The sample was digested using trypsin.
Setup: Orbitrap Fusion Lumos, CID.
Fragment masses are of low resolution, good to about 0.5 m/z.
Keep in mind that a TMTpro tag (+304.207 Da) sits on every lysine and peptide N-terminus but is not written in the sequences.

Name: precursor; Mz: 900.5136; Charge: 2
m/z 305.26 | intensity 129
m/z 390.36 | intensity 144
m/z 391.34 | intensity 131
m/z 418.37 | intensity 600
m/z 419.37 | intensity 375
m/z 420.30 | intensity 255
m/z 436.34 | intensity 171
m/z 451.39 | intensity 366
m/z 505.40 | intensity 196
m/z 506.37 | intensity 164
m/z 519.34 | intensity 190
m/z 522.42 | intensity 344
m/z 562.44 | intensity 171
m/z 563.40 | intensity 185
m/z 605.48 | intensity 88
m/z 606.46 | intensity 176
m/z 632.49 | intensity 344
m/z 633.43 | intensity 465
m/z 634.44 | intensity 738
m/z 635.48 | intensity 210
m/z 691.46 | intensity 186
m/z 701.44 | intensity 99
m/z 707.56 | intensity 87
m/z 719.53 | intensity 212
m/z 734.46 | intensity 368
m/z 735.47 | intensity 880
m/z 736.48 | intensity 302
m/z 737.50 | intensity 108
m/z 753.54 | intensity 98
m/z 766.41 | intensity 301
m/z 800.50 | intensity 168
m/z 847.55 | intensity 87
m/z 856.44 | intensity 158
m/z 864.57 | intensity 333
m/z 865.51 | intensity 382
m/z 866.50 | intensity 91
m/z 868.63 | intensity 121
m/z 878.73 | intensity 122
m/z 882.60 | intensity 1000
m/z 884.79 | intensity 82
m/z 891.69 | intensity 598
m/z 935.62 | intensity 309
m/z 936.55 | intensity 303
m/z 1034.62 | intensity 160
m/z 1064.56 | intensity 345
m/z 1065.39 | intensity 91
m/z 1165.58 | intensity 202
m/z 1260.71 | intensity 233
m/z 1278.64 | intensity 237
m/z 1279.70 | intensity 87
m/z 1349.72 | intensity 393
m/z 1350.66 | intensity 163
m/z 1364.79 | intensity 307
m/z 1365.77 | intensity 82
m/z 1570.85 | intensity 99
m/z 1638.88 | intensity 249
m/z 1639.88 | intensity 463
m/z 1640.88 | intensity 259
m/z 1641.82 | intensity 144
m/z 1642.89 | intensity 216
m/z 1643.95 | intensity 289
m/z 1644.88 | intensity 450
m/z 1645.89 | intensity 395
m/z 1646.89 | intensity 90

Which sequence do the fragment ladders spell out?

Neutral precursor mass: 1799.013 Da, from m/z 900.5136 at charge 2+.

y series, read from the C-terminus, starting from water plus a proton (19.018):
y1 451.39: +432.37 = K(+304.21)
y2 522.42: +71.03 = A
y3 635.48: +113.06 = L/I
y5 864.57: +229.09 = a gap that fits D + N, or Q + T (order open)
y6 935.62: +71.05 = A
y7 1034.62: +99.00 = V
y 1364.79: +330.17 = a gap, not read here
From the final y ion to the full peptide (MH+): 435.23 = M with the terminal +304.21

Here is the b series, read from the N-terminus and starting from a proton (1.007):
b1 436.34: +435.33 = M with the terminal +304.21
b 766.41: +330.07 = a gap, not read here
b 865.51: +99.10 = V
b 1064.56: +199.05 = a gap that fits A + Q (order open)
b 1165.58: +101.02 = T
b 1278.64: +113.06 = L/I
b 1349.72: +71.08 = A
MH+ less water exceeds the last b ion by 432.29, corresponding to K(+304.21)

Joining the ladders at b 1064.56 and y 864.57: 128.10 = Q

From these steps alone: M[330.07]VAQTLAK. Any L could be I.

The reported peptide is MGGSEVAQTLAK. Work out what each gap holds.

330.07 Da is GGSE, whose residues add up to 330.118.
The whole peptide comes to 1799.011 Da, against 1799.013 measured.

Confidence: almost certain, 99%
Matched peaks: parent-H2O++ at 891.69 | b11 at 1349.72 | b6 at 865.51 | y1 at 451.39 | b8 at 1064.56 | y2 at 522.42 | y5 at 864.57 | y6 at 935.62 | y11 at 1364.79 | b5 at 766.41 | b10 at 1278.64 | b10-H2O at 1260.71 | y4-NH3 at 719.53 | y3 at 635.48 | b9 at 1165.58 | y2-NH3 at 505.40 | b1 at 436.34 | b11 M+1 at 1350.66 | y7 at 1034.62 | b8 M+1 at 1065.39 | b6 M+1 at 866.50 | b10 M+1 at 1279.70 | y5-NH3 or b6-H2O at 847.55 | y11 M+1 at 1365.77